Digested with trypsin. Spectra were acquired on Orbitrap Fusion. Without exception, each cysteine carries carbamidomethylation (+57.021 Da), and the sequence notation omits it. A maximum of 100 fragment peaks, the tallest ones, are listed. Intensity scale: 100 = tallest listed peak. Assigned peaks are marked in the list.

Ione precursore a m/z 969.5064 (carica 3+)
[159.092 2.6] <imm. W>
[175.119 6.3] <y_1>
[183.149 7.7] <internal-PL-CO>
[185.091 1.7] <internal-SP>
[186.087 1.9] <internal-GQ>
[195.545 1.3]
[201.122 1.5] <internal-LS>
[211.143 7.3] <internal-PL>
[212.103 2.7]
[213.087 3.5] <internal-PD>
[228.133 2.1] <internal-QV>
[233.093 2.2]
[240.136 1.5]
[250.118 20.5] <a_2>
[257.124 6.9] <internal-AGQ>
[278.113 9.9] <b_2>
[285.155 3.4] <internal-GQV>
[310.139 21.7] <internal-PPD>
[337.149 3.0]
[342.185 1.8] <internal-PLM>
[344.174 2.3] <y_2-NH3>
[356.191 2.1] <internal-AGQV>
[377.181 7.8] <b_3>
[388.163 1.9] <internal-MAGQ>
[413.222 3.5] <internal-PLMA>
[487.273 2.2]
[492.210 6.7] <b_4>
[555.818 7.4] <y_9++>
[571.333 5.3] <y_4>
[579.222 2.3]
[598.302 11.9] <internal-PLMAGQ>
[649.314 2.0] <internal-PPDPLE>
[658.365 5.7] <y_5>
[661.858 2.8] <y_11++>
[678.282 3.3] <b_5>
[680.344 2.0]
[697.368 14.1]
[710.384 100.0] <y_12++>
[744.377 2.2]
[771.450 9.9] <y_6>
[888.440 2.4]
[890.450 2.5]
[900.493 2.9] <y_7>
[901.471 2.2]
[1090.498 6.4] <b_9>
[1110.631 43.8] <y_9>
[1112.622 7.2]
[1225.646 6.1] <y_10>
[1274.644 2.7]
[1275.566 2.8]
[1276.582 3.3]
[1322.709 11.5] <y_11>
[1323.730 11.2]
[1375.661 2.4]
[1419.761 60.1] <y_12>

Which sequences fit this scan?
1. NYVDWPLMAGQVIPPDPLELSPLWR [fairly high, 90%]

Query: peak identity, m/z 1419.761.
It is y_12 at m/z 1419.761: the last 12 residues (PPDPLELSPLWR), charge 1+.

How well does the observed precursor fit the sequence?
Theoretical m/z 969.5018; mass error +4.7 ppm.